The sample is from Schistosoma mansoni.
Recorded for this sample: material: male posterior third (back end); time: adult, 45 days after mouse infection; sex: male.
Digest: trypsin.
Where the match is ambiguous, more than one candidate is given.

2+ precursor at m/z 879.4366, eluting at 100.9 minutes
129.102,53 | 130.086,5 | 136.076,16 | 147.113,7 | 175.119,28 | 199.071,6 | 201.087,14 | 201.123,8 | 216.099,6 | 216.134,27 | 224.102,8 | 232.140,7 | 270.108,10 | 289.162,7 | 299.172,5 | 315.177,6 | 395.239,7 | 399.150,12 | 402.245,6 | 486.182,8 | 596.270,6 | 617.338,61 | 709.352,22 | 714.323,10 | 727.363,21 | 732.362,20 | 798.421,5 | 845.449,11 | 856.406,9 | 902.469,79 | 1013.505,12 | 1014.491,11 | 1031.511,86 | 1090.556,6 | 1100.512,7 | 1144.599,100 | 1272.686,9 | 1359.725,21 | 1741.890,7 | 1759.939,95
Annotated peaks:
mz,ion
175.119,y1
289.162,y2
402.245,y3
617.338,y5
732.362,y6
845.449,y7
902.469,y8
1031.511,y9
1144.599,y10
1272.686,y11
1359.725,y12
199.071,b2
270.108,b3
399.150,b4
486.182,b5
727.363,b7
856.406,b8
1013.505,y9-H2O
1014.491,y9-NH3
596.270,b6-H2O
709.352,b7-H2O
201.087,int. AE
216.099,int. SQ
216.134,int. SK
Interpretation: (pyro)-QSAESKLEGLDSQLNR
Confidence in the match: near certain
Molecular formula: C72H120N22O29 | Mass error: -0.3 ppm | Backbone bonds with an ion: 13 of 15 | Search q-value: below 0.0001